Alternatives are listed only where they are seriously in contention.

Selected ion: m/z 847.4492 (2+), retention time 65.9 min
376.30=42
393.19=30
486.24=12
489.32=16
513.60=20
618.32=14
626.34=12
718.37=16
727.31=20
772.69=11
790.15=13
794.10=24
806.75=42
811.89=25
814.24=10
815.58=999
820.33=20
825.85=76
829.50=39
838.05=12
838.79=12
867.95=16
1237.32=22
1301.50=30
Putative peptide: (tmt)-QQLQLM(ox)AQDAFR, 90%
Mods: a TMT 6/10/11-plex tag on the N-terminus and oxidation on M6; Molecular formula: C70[13C]4H121N20[15N]O22S; Theoretical neutral mass: 1692.8820 Da; Bond coverage: 3 of 11; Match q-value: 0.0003; From protein: Death domain-associated protein 6 (DAXX, Q9UER7); Order not fixed by the main ion series: Q1-Q2, L3-Q4, L5-D9, A10-R12
Ion assignments: y3-NH3 at 376.30, y3 at 393.19, b9 at 1301.50, b4 at 727.31, b2 at 486.24

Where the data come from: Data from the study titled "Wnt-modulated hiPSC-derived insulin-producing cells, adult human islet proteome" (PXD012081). Biological source: Homo sapiens. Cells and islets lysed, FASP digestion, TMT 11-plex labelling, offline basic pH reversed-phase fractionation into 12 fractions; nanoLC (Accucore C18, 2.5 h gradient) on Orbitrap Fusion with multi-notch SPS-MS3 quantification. The sample: run type: fraction series; material: hiPSC-derived pancreatic endocrine cells and adult pancreatic islets (mixed in TMT pool); extract: basic pH reversed-phase peptide fraction. The digestion used trypsin. Spectra were acquired by CID fragmentation; the instrument was Orbitrap Fusion. Expect fragment mass errors of up to 0.5 m/z.